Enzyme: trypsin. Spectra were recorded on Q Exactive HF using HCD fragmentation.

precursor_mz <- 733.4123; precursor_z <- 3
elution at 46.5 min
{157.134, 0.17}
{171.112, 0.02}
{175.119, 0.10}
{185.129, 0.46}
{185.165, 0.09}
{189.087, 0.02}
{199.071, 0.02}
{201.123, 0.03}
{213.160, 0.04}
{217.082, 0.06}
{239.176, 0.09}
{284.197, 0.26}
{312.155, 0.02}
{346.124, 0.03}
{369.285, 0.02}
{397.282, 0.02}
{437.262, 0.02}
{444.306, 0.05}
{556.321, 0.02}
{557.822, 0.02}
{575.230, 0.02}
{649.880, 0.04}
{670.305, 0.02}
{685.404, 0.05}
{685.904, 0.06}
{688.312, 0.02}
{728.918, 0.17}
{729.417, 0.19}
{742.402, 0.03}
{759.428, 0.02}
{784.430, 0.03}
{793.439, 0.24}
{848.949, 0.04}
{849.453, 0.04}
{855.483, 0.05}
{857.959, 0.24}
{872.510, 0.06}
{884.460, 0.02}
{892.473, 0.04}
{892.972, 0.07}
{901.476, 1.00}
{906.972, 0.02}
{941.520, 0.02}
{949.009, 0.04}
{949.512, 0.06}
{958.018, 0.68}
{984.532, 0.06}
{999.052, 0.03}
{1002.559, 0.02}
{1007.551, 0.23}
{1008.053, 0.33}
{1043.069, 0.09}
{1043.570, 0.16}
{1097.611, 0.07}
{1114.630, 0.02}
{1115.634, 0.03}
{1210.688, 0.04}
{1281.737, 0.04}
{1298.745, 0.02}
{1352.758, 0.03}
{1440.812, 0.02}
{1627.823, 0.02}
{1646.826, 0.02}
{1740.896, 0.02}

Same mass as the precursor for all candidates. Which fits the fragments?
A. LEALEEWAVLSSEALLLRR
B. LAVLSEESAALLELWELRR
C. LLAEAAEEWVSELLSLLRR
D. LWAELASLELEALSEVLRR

B. Tally of matched b and y ions: 3 for A, 19 for B, 3 for C and 4 for D.

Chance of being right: 0.99
Identified fragments: a2 = 157.134; internal AV = 171.112; y1 = 175.119; b2 = 185.129; internal VL-CO = 185.165; internal SE-CO = 189.087; internal SE-H2O = 199.071; internal LS = 201.123; internal VL = 213.160; internal SE = 217.082; b3 = 284.197; internal SEE = 346.124; a4 = 369.285; b4 = 397.282; y3 = 444.306; y4-NH3 = 556.321; y8++ = 557.822; y10++ = 649.880; y11++ = 685.404; y11++ iso1 = 685.904; y12++ = 728.918; y12++ iso1 = 729.417; b7 = 742.402; y5 = 759.428; y13-H2O++ = 784.430; y13++ = 793.439; y14-H2O++ = 848.949; y14-NH3++ = 849.453; y6-NH3 = 855.483; y14++ = 857.959; y6 = 872.510; y15-H2O++ = 892.473; y15-H2O++ iso1 = 892.972; y15++ = 901.476; y16-H2O++ = 949.009; y16-NH3++ = 949.512; y16++ = 958.018; y7-NH3 = 984.532; y17++ = 1007.551; y17++ iso1 = 1008.053; y18++ = 1043.069; y18++ iso1 = 1043.570; y8-NH3 = 1097.611; y8 = 1114.630; y8 iso1 = 1115.634; y9-NH3 = 1210.688; y10-NH3 = 1281.737; y11-NH3 = 1352.758